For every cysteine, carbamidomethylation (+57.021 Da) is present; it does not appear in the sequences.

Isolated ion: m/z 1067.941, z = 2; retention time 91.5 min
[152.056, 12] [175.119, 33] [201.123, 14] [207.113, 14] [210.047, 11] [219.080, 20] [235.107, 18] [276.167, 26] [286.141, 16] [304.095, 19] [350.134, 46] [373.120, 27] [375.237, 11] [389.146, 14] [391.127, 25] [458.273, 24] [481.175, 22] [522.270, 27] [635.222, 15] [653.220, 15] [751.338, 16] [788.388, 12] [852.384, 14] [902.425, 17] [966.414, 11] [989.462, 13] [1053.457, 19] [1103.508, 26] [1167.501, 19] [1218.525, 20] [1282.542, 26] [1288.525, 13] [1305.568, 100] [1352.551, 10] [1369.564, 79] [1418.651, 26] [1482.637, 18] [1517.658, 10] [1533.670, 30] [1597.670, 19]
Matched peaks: y1 at 175.119, internal IS at 201.123, internal SF-CO at 207.113, internal MS at 219.080, internal SF at 235.107, y2 at 276.167, b3 at 304.095, internal SFD at 350.134, b4-H2O at 373.120, y3 at 375.237, b4 at 391.127, y4-CH4SO at 458.273, internal DMSF at 481.175, y4 at 522.270, b6 at 653.220, y6 at 751.338, y7-CH4SO at 788.388, y7 at 852.384, y8-CH4SO at 902.425, y8 at 966.414, y9-CH4SO at 989.462, y9 at 1053.457, y10-CH4SO at 1103.508, y10 at 1167.501, y11-CH4SO at 1218.525, y11 at 1282.542, y12-CH4SO at 1305.568, y12-NH3 at 1352.551, y12 at 1369.564, y13-CH4SO at 1418.651, y13 at 1482.637, y14-CH4SO at 1533.670, y14 at 1597.670
Candidate: GDMSFDISDNSNTNDM(+15.99)VTR
Estimated confidence: 0.99
PTMs: oxidation on M16; Molecular formula: C83H131N25O37S2; Matched intensity: 90%; Bonds covered: 15 of 18; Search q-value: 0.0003; Protein match: Peptidase_M13_N domain-containing protein (nep-17, O45569); Location: 128-146; Stretches of unproven order: G1-M3, N14-D15

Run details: Species in the dataset: Caenorhabditis elegans and Homo sapiens. The protein sample was treated with trypsin for digestion. Acquired on Q Exactive HF with HCD.